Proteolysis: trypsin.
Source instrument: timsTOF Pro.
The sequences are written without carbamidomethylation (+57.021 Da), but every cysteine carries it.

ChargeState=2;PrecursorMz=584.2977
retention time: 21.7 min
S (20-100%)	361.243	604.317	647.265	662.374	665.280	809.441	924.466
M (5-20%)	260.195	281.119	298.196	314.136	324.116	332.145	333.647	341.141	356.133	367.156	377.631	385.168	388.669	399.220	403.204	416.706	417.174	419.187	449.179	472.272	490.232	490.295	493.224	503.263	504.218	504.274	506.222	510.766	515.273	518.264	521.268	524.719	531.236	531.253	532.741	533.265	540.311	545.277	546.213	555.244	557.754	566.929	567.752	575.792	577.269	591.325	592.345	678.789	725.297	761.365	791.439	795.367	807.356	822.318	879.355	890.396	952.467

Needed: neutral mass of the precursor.
Neutral mass = 2 × (m/z − 1.00728) = 1166.581 Da.

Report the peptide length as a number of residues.
Residue count: 10.

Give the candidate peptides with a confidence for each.
DKDFATETIK
Reliability: confident

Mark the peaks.
260.195 (y2), 314.136 (int. TET-H2O), 332.145 (int. TET), 341.141 (b3-H2O), 361.243 (y3), 472.272 (y4-H2O), 490.295 (y4), 506.222 (b4), 518.264 (y9-NH3²⁺), 575.792 (precursor-NH3²⁺), 577.269 (b5), 591.325 (y5), 662.374 (y6), 791.439 (y7-H2O), 807.356 (b7), 809.441 (y7), 890.396 (b8-H2O), 924.466 (y8)

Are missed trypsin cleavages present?
The count is 1, after K2.

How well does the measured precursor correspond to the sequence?
Theoretical m/z = 584.2982, thus error = -0.9 ppm.

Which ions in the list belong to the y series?
y2, y3, y4, y5, y6, y7 and y8.

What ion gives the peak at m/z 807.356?
m/z 807.356, ion b7, the first 7 residues (DKDFATE), charge 1+.